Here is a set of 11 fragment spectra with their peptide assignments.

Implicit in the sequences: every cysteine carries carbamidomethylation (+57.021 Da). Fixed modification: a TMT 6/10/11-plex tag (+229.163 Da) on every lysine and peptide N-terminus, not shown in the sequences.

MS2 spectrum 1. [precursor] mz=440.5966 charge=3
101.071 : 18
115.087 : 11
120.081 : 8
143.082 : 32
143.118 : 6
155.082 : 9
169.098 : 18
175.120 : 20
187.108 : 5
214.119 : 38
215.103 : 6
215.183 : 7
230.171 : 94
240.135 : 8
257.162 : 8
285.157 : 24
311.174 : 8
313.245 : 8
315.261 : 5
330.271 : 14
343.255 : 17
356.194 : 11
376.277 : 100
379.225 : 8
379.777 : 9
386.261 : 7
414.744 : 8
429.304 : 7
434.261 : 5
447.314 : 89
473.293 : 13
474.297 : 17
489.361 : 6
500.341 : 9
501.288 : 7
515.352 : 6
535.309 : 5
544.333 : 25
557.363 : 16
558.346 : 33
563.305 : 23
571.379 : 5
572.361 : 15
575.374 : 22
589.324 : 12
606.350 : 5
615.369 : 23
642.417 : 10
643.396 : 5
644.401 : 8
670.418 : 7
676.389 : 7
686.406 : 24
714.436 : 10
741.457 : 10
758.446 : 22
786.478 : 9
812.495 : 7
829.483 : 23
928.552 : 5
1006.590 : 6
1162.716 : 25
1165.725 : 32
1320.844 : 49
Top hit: LMDQNLK
Confidence: 95%
Theoretical neutral mass: 1318.7685 Da
Fragment matches:
- y(1), 376.277
- intact tag, 230.171
- imm. Q, 101.071
- b(2), 474.297
- b(1), 343.255
- b(3), 589.324
- y(4)-NH3, 714.436
- y(5)-H2O 2+, 414.744
- y(2), 489.361
- a(1), 315.261

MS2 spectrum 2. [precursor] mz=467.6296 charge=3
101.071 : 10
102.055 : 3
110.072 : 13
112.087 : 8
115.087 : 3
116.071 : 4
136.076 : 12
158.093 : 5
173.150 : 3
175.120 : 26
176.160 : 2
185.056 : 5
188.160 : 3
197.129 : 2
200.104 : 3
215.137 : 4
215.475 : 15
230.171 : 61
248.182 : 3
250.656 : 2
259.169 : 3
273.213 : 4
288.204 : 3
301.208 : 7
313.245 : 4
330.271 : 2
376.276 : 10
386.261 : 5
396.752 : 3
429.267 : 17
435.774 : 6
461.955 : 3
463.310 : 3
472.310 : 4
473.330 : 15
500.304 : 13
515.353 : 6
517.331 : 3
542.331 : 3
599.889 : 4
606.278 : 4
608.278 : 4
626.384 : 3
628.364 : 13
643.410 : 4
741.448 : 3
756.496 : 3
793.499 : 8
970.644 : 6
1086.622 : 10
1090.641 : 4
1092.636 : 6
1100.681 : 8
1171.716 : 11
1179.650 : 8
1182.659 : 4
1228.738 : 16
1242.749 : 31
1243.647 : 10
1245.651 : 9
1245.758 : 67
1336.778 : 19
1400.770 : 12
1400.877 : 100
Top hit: AQAQLQKR
Confidence: 99%
Theoretical neutral mass: 1399.8665 Da
Protein's organism: Homo sapiens
Fragment matches:
- precursor, 1400.877
- intact tag, 230.171
- y(1), 175.120
- b(2), 429.267
- b(4), 628.364
- b(3), 500.304
- imm. Q, 101.071
- y(7), 1100.681
- imm. R-NH3, 112.087
- b(1), 301.208
- y(2)-NH3, 515.353
- y(1)-NH3, 158.093
- y(3)-NH3, 643.410
- a(1), 273.213
- a(3), 472.310
- y(4)-NH3, 756.496
- b(5), 741.448
- y(7)-NH3 2+, 542.331
- precursor-NH3 3+, 461.955

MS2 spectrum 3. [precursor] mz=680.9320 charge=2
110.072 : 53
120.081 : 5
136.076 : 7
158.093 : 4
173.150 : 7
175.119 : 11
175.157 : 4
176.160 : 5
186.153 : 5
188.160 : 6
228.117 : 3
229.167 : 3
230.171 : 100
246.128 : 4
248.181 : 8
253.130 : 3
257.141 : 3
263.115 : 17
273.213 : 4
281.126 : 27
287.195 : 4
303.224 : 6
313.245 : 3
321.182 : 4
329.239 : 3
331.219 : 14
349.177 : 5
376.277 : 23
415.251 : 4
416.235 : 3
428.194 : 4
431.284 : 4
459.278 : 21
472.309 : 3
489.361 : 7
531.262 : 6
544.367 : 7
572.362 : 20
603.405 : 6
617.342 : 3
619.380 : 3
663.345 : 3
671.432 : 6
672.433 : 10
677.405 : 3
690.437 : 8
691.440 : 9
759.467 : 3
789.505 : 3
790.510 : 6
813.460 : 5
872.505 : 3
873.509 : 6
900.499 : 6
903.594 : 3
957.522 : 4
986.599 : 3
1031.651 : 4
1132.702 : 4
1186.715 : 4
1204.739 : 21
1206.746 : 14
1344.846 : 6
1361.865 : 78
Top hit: TQLVSNLK
Confidence: 99%
Theoretical neutral mass: 1359.8491 Da
Protein's organism: Homo sapiens
Fragment matches:
- intact tag, 230.171
- y(1), 376.277
- b(2), 459.278
- b(3), 572.362
- b(1), 331.219
- y(4), 690.437
- a(3), 544.367
- y(2), 489.361
- a(1), 303.224
- b(4), 671.432
- y(3), 603.405
- a(2), 431.284
- b(6), 872.505
- y(5), 789.505

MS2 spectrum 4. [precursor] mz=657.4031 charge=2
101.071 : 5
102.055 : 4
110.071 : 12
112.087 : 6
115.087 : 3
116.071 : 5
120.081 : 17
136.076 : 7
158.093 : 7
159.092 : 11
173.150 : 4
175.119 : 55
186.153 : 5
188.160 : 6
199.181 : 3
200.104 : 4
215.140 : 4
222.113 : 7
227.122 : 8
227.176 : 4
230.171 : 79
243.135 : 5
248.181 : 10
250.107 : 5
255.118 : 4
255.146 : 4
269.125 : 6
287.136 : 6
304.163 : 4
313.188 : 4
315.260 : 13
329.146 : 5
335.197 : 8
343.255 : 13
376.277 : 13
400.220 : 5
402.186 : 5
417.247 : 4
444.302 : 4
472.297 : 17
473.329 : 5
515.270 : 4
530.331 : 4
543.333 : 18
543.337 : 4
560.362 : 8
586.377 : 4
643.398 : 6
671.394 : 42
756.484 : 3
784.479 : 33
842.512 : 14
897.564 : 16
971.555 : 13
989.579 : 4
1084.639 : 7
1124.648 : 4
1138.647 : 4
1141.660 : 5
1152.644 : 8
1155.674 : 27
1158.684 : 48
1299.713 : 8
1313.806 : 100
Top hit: LEAQLLLER
Confidence: 99%
Theoretical neutral mass: 1312.7917 Da
Protein's organism: Homo sapiens
Fragment matches:
- precursor, 1313.806
- intact tag, 230.171
- y(1), 175.119
- b(4), 671.394
- b(5), 784.479
- b(3), 543.333
- b(2), 472.297
- b(6), 897.564
- y(7), 842.512
- y(8), 971.555
- b(1), 343.255
- a(1), 315.260
- y(1)-NH3, 158.093
- a(4), 643.398
- y(2)-NH3, 287.136
- imm. R-NH3, 112.087
- internal EAQ, 329.146
- y(3)-NH3, 400.220
- imm. Q, 101.071
- imm. E, 102.055
- a(2), 444.302
- y(3), 417.247
- y(2), 304.163
- internal AQL, 313.188
- y(4), 530.331
- a(5), 756.484

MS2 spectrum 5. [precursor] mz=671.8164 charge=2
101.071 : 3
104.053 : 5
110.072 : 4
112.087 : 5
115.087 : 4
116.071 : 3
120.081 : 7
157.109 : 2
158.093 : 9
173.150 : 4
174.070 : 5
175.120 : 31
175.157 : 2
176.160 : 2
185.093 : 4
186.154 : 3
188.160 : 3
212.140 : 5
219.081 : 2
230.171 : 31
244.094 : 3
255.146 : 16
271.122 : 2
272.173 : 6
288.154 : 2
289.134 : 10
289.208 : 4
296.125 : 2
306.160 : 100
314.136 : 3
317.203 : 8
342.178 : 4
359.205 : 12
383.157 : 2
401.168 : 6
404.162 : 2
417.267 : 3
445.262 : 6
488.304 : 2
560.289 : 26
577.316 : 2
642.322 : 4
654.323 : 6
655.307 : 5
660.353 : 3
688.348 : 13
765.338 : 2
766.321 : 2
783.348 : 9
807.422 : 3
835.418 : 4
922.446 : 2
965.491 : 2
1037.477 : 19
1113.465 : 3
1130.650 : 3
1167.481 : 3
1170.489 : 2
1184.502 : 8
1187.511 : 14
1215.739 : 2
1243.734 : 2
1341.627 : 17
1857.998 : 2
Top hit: SQDQFSDMR
Confidence: 99%
Theoretical neutral mass: 1341.6186 Da
Protein's organism: Homo sapiens
Fragment matches:
- y(2), 306.160
- y(1), 175.120
- intact tag, 230.171
- b(3), 560.289
- b(7), 1037.477
- b(4), 688.348
- y(2)-NH3, 289.134
- y(6), 783.348
- y(1)-NH3, 158.093
- b(1), 317.203
- imm. F, 120.081
- b(2), 445.262
- imm. M, 104.053
- imm. R-NH3, 112.087
- a(1), 289.208
- b(5), 835.418
- a(5), 807.422
- a(4), 660.353
- internal QD, 244.094
- imm. Q, 101.071
- a(2), 417.267
- b(6), 922.446
- y(6)-NH3, 766.321
- y(6)-H2O, 765.338
- y(3)-NH3, 404.162
- y(1)-H2O, 157.109

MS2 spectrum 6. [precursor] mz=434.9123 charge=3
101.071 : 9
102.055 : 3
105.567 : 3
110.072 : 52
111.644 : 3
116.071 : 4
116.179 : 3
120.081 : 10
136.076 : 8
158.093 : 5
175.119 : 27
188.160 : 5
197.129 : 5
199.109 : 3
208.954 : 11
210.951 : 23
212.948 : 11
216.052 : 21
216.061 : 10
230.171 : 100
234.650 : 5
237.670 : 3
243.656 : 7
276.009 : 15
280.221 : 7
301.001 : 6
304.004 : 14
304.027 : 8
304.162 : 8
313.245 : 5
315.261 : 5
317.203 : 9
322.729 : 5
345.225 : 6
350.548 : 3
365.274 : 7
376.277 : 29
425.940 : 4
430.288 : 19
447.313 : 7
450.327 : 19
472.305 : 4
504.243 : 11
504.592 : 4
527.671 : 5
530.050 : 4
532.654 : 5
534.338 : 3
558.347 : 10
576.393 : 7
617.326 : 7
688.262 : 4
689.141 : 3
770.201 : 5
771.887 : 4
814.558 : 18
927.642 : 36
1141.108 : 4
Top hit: SLQQLAEER
Confidence: 90%
Theoretical neutral mass: 1301.7142 Da
Protein's organism: Homo sapiens
Fragment matches:
- intact tag, 230.171
- y(1), 175.119
- b(2), 430.288
- y(4), 504.243
- b(3), 558.347
- b(1), 317.203
- imm. Q, 101.071
- y(2), 304.162
- y(5), 617.326
- y(1)-NH3, 158.093
- imm. E, 102.055

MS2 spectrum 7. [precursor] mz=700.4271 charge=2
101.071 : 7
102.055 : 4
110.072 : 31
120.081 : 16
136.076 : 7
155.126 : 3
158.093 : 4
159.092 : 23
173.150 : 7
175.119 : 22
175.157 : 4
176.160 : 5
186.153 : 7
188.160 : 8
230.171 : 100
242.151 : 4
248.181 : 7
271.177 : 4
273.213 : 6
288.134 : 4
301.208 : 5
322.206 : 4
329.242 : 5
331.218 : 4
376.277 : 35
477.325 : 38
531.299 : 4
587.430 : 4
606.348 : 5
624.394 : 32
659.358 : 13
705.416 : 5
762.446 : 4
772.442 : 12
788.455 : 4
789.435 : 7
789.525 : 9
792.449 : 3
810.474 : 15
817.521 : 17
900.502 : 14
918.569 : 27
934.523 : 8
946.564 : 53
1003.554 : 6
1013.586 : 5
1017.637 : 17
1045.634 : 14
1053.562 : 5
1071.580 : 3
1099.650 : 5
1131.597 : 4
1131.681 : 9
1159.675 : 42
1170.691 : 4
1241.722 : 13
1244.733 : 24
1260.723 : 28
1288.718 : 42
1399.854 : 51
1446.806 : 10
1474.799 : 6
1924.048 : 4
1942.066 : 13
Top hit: ATEQLQIVLR
Confidence: 90%
Theoretical neutral mass: 1398.8398 Da
Protein's organism: Homo sapiens
Fragment matches:
- intact tag, 230.171
- precursor, 1399.854
- y(1), 175.119
- b(6), 900.502
- b(4), 659.358
- b(5), 772.442
- imm. Q, 101.071
- a(1), 273.213
- b(1), 301.208
- b(7), 1013.586
- y(9), 1099.650
- b(3), 531.299
- imm. E, 102.055
- y(2)-NH3, 271.177
- y(1)-NH3, 158.093

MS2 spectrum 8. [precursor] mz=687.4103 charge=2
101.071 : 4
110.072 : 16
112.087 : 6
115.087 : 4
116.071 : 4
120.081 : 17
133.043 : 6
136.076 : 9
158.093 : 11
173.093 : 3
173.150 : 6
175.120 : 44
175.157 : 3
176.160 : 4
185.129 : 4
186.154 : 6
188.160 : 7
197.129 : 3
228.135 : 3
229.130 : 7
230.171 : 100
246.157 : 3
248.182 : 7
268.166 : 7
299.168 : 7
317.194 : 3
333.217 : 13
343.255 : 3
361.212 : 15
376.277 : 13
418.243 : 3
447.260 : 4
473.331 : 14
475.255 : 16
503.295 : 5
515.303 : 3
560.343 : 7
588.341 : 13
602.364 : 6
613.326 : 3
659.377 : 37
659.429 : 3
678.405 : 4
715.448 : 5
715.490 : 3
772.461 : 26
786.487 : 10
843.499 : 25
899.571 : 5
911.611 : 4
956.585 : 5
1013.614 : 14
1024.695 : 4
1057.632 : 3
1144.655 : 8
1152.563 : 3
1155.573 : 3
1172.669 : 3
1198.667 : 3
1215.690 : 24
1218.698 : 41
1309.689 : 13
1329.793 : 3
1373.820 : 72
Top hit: MNLAIALTAAR
Confidence: 99%
Theoretical neutral mass: 1372.8063 Da
Protein's organism: Homo sapiens
Fragment matches:
- intact tag, 230.171
- precursor, 1373.820
- y(1), 175.120
- b(4), 659.377
- b(5), 772.461
- b(6), 843.499
- b(2), 475.255
- b(1), 361.212
- y(10), 1013.614
- b(3), 588.341
- a(1), 333.217
- y(1)-NH3, 158.093
- y(8), 786.487
- y(2)-NH3, 229.130
- a(3), 560.343
- y(6), 602.364
- imm. R-NH3, 112.087
- y(7), 715.448
- b(7), 956.585
- y(9), 899.571
- a(2), 447.260
- precursor-H2O 2+, 678.405
- y(2), 246.157
- y(3), 317.194
- b(8), 1057.632
- y(4), 418.243

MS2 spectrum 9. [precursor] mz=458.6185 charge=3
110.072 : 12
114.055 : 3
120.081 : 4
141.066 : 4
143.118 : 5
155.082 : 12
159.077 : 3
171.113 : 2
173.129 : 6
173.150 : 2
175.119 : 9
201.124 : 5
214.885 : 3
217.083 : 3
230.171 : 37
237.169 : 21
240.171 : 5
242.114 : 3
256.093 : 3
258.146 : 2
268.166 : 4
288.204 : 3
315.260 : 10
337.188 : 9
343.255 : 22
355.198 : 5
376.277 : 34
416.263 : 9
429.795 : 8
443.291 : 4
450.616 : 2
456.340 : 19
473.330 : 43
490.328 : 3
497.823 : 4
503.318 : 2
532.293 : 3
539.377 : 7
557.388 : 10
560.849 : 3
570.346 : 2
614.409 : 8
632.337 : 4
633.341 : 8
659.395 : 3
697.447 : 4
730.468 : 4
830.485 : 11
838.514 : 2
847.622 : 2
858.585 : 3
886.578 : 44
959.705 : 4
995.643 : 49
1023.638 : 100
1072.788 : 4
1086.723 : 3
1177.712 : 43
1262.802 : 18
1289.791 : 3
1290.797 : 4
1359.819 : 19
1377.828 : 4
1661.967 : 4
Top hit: ILTGTDAPK
Confidence: 99%
Theoretical neutral mass: 1372.8332 Da
Protein's organism: Homo sapiens
Fragment matches:
- y(2), 473.330
- intact tag, 230.171
- y(1), 376.277
- b(1), 343.255
- y(2) 2+, 237.169
- b(2), 456.340
- b(6), 830.485
- b(3), 557.388
- a(1), 315.260
- b(4), 614.409
- b(3)-H2O, 539.377
- b(5)-H2O, 697.447
- y(4), 659.395

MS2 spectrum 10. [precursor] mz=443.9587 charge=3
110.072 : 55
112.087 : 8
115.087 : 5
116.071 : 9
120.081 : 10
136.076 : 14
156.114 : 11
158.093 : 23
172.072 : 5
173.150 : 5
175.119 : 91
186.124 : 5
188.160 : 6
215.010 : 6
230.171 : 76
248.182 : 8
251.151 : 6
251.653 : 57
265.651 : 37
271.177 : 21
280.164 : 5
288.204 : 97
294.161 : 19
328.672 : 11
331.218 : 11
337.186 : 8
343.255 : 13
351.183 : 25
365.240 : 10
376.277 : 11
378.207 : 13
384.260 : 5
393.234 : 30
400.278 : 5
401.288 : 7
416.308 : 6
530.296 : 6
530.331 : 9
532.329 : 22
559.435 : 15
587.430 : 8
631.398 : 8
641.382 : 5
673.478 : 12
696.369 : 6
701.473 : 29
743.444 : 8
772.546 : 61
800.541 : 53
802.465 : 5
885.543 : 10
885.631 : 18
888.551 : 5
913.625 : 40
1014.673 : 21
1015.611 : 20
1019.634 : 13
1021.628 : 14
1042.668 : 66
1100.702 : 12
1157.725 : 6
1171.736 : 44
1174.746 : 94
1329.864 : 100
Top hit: KNVLELR
Confidence: 99%
Theoretical neutral mass: 1328.8546 Da
Protein's organism: Homo sapiens
Fragment matches:
- precursor, 1329.864
- y(2), 288.204
- y(1), 175.119
- intact tag, 230.171
- b(5), 1042.668
- a(3), 772.546
- b(3), 800.541
- b(4), 913.625
- b(2), 701.473
- y(1)-NH3, 158.093
- a(5), 1014.673
- y(2)-NH3, 271.177
- a(4), 885.631
- a(1), 559.435
- a(2), 673.478
- y(4), 530.331
- y(6), 743.444
- b(1), 587.430
- imm. R-NH3, 112.087

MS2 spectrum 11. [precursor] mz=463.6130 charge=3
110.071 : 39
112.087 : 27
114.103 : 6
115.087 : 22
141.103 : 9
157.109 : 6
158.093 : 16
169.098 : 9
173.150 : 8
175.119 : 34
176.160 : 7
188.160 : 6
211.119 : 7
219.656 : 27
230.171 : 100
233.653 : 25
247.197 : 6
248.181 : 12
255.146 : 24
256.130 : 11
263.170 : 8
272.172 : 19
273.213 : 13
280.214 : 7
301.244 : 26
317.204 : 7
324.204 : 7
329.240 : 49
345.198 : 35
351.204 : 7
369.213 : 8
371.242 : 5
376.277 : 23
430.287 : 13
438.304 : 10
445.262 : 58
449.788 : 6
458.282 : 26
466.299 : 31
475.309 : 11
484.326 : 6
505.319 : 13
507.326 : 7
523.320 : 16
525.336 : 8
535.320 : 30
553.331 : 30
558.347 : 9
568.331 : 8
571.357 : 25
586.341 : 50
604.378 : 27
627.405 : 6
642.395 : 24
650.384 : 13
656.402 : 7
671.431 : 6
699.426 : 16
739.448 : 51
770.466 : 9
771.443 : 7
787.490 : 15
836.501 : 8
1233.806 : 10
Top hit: VHSPPASLVPR
Confidence: 99%
Theoretical neutral mass: 1387.8139 Da
Protein's organism: Homo sapiens
Fragment matches:
- intact tag, 230.171
- y(7), 739.448
- b(1), 329.240
- imm. H, 110.071
- y(1), 175.119
- b(2), 466.299
- b(3), 553.331
- b(3)-H2O, 535.320
- imm. R-NH3, 112.087
- a(1), 301.244
- y(5), 571.357
- b(2) 2+, 233.653
- y(6), 642.395
- y(2)-NH3, 255.146
- y(2), 272.172
- y(1)-NH3, 158.093
- b(4), 650.384
- internal PAS, 256.130
- a(2), 438.304
- internal PA-CO, 141.103
- internal PA, 169.098
- internal PASL, 369.213
- a(3), 525.336
- y(8), 836.501
- y(4), 484.326
- y(1)-H2O, 157.109
- y(3), 371.242

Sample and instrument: Biological source: Homo sapiens. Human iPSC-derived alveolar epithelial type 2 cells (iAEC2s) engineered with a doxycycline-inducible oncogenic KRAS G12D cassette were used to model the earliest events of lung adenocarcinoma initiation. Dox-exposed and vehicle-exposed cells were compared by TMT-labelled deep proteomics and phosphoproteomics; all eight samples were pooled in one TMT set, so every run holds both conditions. Digestion of the proteins employed trypsin. Spectra from Q Exactive HF-X. Multiply charged fragments may be listed at their singly charged m/z, since the data were charge-deconvoluted.